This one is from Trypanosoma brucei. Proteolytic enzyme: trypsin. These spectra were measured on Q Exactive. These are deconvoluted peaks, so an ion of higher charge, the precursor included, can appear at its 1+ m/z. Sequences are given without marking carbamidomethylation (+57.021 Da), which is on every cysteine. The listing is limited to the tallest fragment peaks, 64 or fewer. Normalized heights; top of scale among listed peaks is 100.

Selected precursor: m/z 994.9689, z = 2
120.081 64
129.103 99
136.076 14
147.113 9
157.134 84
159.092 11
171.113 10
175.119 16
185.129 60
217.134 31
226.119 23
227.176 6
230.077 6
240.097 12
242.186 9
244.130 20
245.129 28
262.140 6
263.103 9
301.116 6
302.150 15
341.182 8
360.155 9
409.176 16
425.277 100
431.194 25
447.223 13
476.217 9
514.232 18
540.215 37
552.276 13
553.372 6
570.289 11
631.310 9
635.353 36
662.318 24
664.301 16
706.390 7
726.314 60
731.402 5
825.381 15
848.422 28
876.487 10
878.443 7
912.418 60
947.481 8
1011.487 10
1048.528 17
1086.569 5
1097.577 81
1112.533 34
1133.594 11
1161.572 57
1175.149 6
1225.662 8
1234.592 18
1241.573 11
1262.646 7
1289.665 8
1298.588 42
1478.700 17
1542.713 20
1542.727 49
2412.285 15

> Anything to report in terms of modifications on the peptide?
Yes, it has oxidation on M16.

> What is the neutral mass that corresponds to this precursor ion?
1987.923 Da, which is the difference m/z − 1.00728 multiplied by 2.

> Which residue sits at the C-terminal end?
Lysine, symbol K.

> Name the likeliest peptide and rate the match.
#1 ALFDPFGETVSVSVMM[Oxidation]DK (confident, 98%)

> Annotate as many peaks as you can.
120.081 imm F, 129.103 y1-18, 147.113 y1, 157.134 a2, 185.129 b2, 244.130 y2-18, 262.140 y2, 302.150 int PFG, 360.155 int FDP, 409.176 y3, 431.194 int PFGE, 447.223 b4, 476.217 y4-64, 540.215 y4, 631.310 int PFGETV, 662.318 y6-64, 726.314 y6, 825.381 y7, 848.422 y8-64, 912.418 y8, 947.481 y9-64, 1011.487 y9, 1048.528 y10-64, 1112.533 y10, 1234.592 y12-64, 1241.573 y11, 1298.588 y12, 1542.713 y14